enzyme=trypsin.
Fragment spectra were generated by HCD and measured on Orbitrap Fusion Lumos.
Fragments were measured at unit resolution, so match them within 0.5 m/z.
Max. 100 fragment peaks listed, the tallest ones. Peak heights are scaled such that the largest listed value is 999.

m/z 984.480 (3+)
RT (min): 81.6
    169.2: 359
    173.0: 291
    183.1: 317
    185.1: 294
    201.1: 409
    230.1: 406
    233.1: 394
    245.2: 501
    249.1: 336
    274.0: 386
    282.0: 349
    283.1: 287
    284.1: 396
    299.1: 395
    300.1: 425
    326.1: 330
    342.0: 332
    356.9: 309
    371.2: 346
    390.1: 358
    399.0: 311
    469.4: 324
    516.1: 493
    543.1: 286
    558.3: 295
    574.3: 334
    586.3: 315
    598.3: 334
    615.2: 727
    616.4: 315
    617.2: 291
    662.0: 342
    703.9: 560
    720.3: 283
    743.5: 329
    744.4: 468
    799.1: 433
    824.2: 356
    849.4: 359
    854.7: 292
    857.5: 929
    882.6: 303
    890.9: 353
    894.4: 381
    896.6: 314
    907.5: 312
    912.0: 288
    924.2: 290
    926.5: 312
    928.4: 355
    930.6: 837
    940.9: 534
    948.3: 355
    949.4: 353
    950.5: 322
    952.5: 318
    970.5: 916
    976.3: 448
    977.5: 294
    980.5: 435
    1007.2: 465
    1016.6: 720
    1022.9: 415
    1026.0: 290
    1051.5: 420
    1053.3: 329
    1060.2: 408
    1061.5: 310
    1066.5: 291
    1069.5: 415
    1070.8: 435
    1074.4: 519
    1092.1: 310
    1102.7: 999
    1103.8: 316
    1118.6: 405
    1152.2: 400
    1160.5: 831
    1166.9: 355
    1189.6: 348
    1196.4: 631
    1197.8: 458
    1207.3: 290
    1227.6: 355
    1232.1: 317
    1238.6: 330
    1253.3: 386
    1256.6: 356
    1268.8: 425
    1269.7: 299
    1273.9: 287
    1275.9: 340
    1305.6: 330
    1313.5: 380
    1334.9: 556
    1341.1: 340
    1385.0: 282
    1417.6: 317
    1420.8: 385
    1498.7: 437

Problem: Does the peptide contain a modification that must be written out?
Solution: Nope.

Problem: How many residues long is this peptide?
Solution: It contains 29 residues.

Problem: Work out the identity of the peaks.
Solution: 558.3 [y6] | 615.2 [y7] | 616.4 [y7 iso1] | 720.3 [a7] | 744.4 [y8] | 857.5 [y9] | 930.6 [y18++] | 970.5 [y10] | 1016.6 [y20++] | 1069.5 [y11] | 1102.7 [y22++] | 1197.8 [y12] | 1253.3 [y25++] | 1268.8 [y13] | 1269.7 [y13 iso1] | 1334.9 [y26++]

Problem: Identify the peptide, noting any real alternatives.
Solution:
1. LGIYDADGDGDFDVDDAKVLLEGPSGVAK	99%

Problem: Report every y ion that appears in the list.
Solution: y6, y7, y8, y9, y10, y11, y12, y13, y18, y20, y22, y25 and y26.

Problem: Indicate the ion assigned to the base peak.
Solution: It is y22++ at m/z 1102.7: the last 22 residues (GDGDFDVDDAKVLLEGPSGVAK), charge 2+.

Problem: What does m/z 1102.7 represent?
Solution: The ion observed at m/z 1102.7 is y22++. It represents the last 22 residues (GDGDFDVDDAKVLLEGPSGVAK), charge 2+.

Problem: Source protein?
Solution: Isoform 3 of Aspartyl/asparaginyl beta-hydroxylase (ASPH, Q12797-3), residues 73 to 101.